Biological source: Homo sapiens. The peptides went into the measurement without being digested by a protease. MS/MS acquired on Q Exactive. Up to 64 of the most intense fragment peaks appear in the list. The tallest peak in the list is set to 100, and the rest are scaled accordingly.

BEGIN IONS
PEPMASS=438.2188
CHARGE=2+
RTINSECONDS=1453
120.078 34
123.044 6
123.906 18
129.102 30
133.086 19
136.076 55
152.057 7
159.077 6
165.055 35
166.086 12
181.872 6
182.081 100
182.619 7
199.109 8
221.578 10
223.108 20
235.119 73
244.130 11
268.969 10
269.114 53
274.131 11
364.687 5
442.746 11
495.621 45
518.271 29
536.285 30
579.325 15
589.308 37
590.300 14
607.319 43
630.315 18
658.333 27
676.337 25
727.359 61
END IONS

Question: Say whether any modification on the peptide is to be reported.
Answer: No, none to report.

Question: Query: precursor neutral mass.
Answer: It comes to 874.423 Da, via (m/z − 1.00728) × 2.

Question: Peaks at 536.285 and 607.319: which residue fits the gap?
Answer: Difference 71.034, in line with alanine (A) (residue mass 71.037).

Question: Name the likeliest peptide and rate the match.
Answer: HPTTVASY, probability 95%

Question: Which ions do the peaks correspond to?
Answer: y1 at 182.081, b2 at 235.119, imm Y at 136.076, y2 at 269.114, b6 at 607.319, b6-H2O at 589.308, b5 at 536.285, b5-H2O at 518.271, b7-H2O at 676.337, a6 at 579.325, int PT at 199.109, int AS at 159.077